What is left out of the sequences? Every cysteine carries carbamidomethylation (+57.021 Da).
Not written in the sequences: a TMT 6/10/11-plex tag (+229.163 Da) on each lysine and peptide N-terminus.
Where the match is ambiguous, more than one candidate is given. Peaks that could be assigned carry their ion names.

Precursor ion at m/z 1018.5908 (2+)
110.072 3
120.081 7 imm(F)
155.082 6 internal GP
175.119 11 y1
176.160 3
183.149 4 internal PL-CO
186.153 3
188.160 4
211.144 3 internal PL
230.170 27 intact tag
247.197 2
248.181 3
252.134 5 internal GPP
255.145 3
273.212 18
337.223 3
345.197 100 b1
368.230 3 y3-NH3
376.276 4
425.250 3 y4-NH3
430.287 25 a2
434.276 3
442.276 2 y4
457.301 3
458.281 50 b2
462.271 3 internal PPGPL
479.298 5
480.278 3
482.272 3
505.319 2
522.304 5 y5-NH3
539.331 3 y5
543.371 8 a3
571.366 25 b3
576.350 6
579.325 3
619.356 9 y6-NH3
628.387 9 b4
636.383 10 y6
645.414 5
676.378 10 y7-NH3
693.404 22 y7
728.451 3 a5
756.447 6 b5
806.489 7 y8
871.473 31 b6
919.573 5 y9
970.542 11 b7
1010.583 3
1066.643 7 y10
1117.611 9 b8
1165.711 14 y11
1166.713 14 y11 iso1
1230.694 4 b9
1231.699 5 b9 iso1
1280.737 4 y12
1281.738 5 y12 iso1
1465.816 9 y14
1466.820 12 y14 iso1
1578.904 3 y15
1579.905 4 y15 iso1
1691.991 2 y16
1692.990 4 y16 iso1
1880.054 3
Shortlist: {"DLLGQDVFLIGPPGPLR": "almost certain"}
Modified residues: only the fixed ones
Formula: C92[13C]4H155N22[15N]O25
Calculated mass: 2035.1669 Da
Precursor mass error: +0.1 ppm
Explained intensity: 86%
Source protein: von Willebrand factor A domain-containing protein 8 (Vwa8, Q8CC88)
Protein positions: 99-115
Taxon: Mus musculus
Measured neutral mass: 2035.167 Da

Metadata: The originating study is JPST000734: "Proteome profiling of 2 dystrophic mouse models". Sample species: Mus musculus. Recorded for this sample: strain: C57BL/6 background; material: tibialis anterior muscle; health: mixed: healthy and Duchenne muscular dystrophy models; time: 80 weeks of age; multiplexed genotypes: wild type, mdx, mdx52 (3 mice each); fraction: IEF fraction 22. Digestion of the proteins employed trypsin. Instrument used: Q Exactive. Fragmentation used: HCD.